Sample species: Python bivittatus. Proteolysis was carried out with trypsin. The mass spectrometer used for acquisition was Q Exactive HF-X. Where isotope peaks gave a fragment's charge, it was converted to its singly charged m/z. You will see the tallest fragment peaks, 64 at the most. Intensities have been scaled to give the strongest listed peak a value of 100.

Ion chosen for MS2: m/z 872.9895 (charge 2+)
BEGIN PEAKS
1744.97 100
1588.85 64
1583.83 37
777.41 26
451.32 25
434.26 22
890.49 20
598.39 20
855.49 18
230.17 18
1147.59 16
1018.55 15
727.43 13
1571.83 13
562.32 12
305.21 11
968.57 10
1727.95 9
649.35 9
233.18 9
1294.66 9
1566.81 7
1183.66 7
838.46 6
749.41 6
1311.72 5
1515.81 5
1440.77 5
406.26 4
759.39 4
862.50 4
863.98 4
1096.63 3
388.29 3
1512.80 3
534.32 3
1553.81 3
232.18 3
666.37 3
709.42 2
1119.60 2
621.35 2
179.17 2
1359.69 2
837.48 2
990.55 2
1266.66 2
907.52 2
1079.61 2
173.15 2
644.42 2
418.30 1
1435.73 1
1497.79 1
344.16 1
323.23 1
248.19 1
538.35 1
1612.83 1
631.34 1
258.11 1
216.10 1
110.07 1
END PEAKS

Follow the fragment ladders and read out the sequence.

The neutral mass calculated from the precursor m/z 872.9895 and charge 2+ is 1743.964 Da.

y series, reading in from the C-terminus, initial value water plus a proton (19.018):
y1 451.32: +432.30 = K(+304.21)
y2 598.39: +147.07 = F
y3 727.43: +129.04 = E
y4 855.49: +128.06 = Q
y5 968.57: +113.08 = L/I
y6 1096.63: +128.06 = Q
y7 1183.66: +87.03 = S
y8 1311.72: +128.06 = Q
Going from the last y ion to the whole peptide (MH+): 433.25 = E with the terminal +304.21

b series, read from the N-terminus, starting from a proton (1.007):
b1 434.26: +433.25 = E with the terminal +304.21
b2 562.32: +128.06 = Q
b3 649.35: +87.03 = S
b4 777.41: +128.06 = Q
b5 890.49: +113.08 = L/I
b6 1018.55: +128.06 = Q
b7 1147.59: +129.04 = E
b8 1294.66: +147.07 = F
Going from the last b ion to the whole peptide (MH+ minus water): 432.30 = K(+304.21)

The assignment is (tmtpro)-EQSQIQEFK(tmtpro), and calculation gives its mass as 1743.965 Da. Caveat: nothing in these steps tells L from I.

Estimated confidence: 0.99
Fragment annotation: 451.32 is y1 +K(tmtpro); 598.39 is y2 +F; 727.43 is y3 +E; 855.49 is y4 +Q; 968.57 is y5 +I; 1096.63 is y6 +Q; 1183.66 is y7 +S; 1311.72 is y8 +Q; 434.26 is b1 +(tmtpro)-E; 562.32 is b2 +Q; 649.35 is b3 +S; 777.41 is b4 +Q; 890.49 is b5 +I; 1018.55 is b6 +Q; 1147.59 is b7 +E; 1294.66 is b8 +F; 709.42 is y3-H2O; 837.48 is y4-H2O; 838.46 is y4-NH3; 1079.61 is y6-NH3; 631.34 is b3-H2O; 759.39 is b4-H2O; 406.26 is a1; 534.32 is a2; 621.35 is a3; 749.41 is a4; 862.50 is a5; 990.55 is a6; 1119.60 is a7; 1266.66 is a8; 863.98 is p-H2O^2+; 1744.97 is p; 216.10 is internal-QS; 258.11 is internal-QE; 344.16 is internal-QSQ; 305.21 is tag ion